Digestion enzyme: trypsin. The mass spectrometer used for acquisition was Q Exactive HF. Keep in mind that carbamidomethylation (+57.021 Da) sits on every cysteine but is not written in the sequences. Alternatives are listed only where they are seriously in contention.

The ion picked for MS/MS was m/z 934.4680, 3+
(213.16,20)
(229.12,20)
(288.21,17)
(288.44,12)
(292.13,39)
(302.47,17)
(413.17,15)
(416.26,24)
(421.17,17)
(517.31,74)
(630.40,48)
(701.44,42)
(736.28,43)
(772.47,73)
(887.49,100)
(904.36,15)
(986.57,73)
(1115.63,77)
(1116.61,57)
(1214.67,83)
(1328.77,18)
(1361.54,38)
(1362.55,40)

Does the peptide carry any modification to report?
Negative.

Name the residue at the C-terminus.
Arginine (R).

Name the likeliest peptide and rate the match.
YQEGEEPAEDAAALIVEVDAALTQLR
Certainty: high, 99%
Next best: nothing close

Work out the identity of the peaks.
887.49 -> y8; 1214.67 -> y11; 1115.63 -> y10; 517.31 -> y4; 986.57 -> y9; 772.47 -> y7; 630.40 -> y5; 736.28 -> b6; 701.44 -> y6; 1362.55 -> b13 13C; 292.13 -> b2; 1361.54 -> b13; 416.26 -> y3; 213.16 -> int(IV); 229.12 -> int(VE); 421.17 -> b3; 288.21 -> y2; 413.17 -> int(GEEP); 904.36 -> b8